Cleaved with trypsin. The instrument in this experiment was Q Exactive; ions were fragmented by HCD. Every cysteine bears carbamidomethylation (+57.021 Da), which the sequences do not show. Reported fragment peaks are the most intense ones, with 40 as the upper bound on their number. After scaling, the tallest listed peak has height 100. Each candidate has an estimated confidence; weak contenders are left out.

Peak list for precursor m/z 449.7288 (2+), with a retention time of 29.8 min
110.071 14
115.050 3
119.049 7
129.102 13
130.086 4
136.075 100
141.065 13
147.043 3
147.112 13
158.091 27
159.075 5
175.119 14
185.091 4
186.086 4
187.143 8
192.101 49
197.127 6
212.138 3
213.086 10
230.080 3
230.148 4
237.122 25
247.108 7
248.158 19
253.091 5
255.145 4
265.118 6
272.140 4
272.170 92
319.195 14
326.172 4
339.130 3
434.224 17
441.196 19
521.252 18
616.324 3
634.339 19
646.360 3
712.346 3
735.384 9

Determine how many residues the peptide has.
It has 8 residues.

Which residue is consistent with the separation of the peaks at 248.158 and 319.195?
Taking the difference yields 71.037, in agreement with alanine (A), residue mass 71.037.

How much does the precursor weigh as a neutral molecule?
Taking the proton mass 1.00728 off the m/z and then multiplying by 2 gives 897.443 Da.

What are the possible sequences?
YTLSN(deam)ATK (high, 99%)

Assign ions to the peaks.
Imm-Y at 136.075 | a2 at 237.122 | y6 at 634.339 | y2 at 248.158 | y5 at 521.252 | y4 at 434.224 | y3 at 319.195 | y1-H2O at 129.102 | y1 at 147.112 | y7 at 735.384 | b2-H2O at 247.108 | b2 at 265.118 | y1-NH3 at 130.086 | y2-H2O at 230.148 | y6-H2O at 616.324